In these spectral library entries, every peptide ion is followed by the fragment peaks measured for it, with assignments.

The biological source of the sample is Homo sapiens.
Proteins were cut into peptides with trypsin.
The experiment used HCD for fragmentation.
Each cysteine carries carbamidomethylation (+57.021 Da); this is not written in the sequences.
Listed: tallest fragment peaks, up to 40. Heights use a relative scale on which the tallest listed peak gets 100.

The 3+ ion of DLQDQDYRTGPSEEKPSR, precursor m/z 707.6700
101.071[24] [imm. Q]
129.102[14]
175.119[5] [y_1]
183.113[4]
201.124[100] [a_2]
229.118[27] [b_2]
244.093[10] [int. QD]
246.145[6]
357.177[9] [b_3]
359.204[11] [y_3]
465.239[9] [y_8++]
472.204[5] [b_4]
487.299[9] [y_4]
572.351[4]
616.343[6] [y_5]
619.953[4]
620.282[5]
622.324[9] [y_11++]
625.626[25]
625.957[41]
631.630[20] [y_16+++]
669.326[6] [y_17+++]
672.653[3]
695.986[4]
701.664[5] [precursor-H2O+++]
701.995[14] [precursor-NH3+++]
703.856[43] [y_12++]
761.369[24] [y_13++]
816.886[12] [y_14-NH3++]
825.398[30] [y_14++]
832.416[4] [y_7]
873.905[5] [y_15-H2O++]
874.402[8] [y_15-NH3++]
882.912[91] [y_15++]
929.464[4] [y_8]
929.920[4]
937.936[8] [y_16-H2O++]
938.429[31] [y_16-NH3++]
946.941[50] [y_16++]
1008.476[6]
ID confidence: 0.99

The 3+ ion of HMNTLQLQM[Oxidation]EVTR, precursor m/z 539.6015
110.072[19] [imm. H]
175.119[31] [y_1]
193.109[9]
195.076[6]
219.599[6]
242.150[18] [int. LQ]
259.075[10] [int. M[Oxidation]E-H2O]
269.107[48] [b_2]
276.140[6]
276.167[28] [y_2]
277.086[6] [int. M[Oxidation]E]
299.145[6] [b_5++]
365.139[10] [b_3-H2O]
375.237[28] [y_3]
381.185[10] [y_6-H2O++]
383.151[7] [b_3]
429.716[8]
466.186[51] [b_4-H2O]
484.196[100] [b_4]
486.195[9]
488.255[6]
501.756[7] [y_8-H2O++]
504.278[39] [y_4]
569.286[7] [a_5]
579.269[22] [b_5-H2O]
587.316[57] [y_5-CH4SO]
597.282[42] [b_5]
599.283[7]
651.310[53] [y_5]
674.311[6]
698.355[27]
715.373[24] [y_6-CH4SO]
725.340[69] [b_6]
748.253[7]
751.362[6]
761.354[7]
762.349[7] [y_6-NH3]
779.371[26] [y_6]
828.457[30] [y_7-CH4SO]
892.449[20] [y_7]
ID confidence: 0.99

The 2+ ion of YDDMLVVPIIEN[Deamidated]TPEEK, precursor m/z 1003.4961
136.077[22] [imm. Y]
183.150[10] [int. PI-CO]
211.145[12] [int. PI]
227.104[7] [int. PE]
245.133[9] [int. ML]
247.077[11] [int. DM]
258.146[7] [y_2-H2O]
276.157[7] [y_2]
277.156[7]
279.099[8] [b_2]
344.202[10] [int. MLV]
360.161[18] [int. DML]
362.104[19] [int. DDM]
394.127[54] [b_3]
449.171[12]
459.230[10] [int. DMLV]
475.189[23] [int. DDML]
493.196[7]
502.254[37] [y_4]
525.169[8] [b_4]
562.257[7]
574.260[17]
603.304[20] [y_5]
610.258[7] [a_5]
638.253[19] [b_5]
669.356[9]
692.304[7]
718.333[8] [y_6]
719.323[6]
737.323[15] [b_6]
847.377[9] [y_7]
960.468[10] [y_8]
1005.561[54]
1152.591[7] [y_10-H2O]
1169.611[20]
1170.600[100] [y_10]
1269.669[37] [y_11]
1368.736[15] [y_12]
1370.740[7]
1481.812[6] [y_13]
ID confidence: 0.99

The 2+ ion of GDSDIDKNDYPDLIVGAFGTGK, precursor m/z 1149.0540
129.102[33] [y_1-H2O]
147.113[16] [y_1]
173.056[15] [b_2]
186.124[9] [y_2-H2O]
201.124[11] [int. DI-CO]
204.134[29] [y_2]
213.087[16] [int. PD]
229.119[12] [int. DI]
244.129[15] [int. DK]
260.088[10] [b_3]
305.181[30] [y_3]
326.170[28] [int. PDL]
344.193[10] [y_4-H2O]
357.104[21] [b_4-H2O]
362.203[56] [y_4]
375.114[44] [b_4]
428.150[9]
439.254[16] [int. PDLI]
460.203[15] [a_5]
473.200[10] [int. DKND]
488.196[18] [b_5]
509.270[67] [y_5]
538.323[10] [int. PDLIV]
580.307[25] [y_6]
603.223[13] [b_6]
636.262[9]
637.329[100] [y_7]
736.397[59] [y_8]
827.348[11] [b_8-H2O]
845.358[16] [b_8]
849.482[22] [y_9]
960.389[19] [b_9]
962.562[12] [y_10]
1123.448[20] [b_10]
1174.645[76] [y_12]
1335.519[11] [b_12]
1337.705[19] [y_13]
1448.589[13]
1452.713[9]
1561.673[9]
ID confidence: 0.99